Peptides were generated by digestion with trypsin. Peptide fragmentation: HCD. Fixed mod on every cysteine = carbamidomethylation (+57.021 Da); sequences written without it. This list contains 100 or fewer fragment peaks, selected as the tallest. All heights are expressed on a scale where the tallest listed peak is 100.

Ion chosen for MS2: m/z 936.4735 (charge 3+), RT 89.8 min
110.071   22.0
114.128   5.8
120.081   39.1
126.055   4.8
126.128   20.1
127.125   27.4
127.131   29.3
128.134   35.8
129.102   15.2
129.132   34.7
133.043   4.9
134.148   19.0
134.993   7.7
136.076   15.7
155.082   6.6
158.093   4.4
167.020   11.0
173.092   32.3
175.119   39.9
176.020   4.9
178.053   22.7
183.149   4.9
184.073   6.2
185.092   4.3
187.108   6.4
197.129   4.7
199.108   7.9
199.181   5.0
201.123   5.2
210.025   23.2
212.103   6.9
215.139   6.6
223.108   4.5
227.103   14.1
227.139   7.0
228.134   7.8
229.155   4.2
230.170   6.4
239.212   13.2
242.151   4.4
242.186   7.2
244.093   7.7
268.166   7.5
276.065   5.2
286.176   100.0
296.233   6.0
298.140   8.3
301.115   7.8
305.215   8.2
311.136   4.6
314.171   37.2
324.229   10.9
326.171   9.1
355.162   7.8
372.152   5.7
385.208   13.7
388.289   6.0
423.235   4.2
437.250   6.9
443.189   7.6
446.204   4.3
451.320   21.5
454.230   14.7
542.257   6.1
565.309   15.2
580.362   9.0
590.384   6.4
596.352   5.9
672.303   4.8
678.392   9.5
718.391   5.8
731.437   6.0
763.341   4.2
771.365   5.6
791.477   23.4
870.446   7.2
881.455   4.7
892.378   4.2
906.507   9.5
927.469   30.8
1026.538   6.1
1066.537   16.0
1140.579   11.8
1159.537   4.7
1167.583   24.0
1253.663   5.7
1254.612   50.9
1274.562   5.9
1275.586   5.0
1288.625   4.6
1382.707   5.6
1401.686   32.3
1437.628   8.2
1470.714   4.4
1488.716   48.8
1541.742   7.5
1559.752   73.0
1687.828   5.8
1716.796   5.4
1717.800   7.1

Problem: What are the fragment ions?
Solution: 175.119: y1, 423.235: y3, 870.446: y7, 927.469: y8, 1026.538: y9, 1140.579: y10, 1253.663: y11, 1382.707: y12, 244.093: b2, 301.115: b3, 372.152: b4, 443.189: b5, 542.257: b6, 158.093: y1-NH3, 120.081: Imm-F, 136.076: Imm-Y

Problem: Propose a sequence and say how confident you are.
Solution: DQGAAVPNSFPEVIELNVGGQVYFTR (0.99)

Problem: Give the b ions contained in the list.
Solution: b2, b3, b4, b5 and b6.

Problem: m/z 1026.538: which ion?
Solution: m/z 1026.538: y9, the last 9 residues (VGGQVYFTR), charge 1+.

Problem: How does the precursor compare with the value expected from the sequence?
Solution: The theoretical value, m/z 936.4715, yields a relative error of +2.2 ppm.

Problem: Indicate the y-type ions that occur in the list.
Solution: y1, y3, y7, y8, y9, y10, y11 and y12.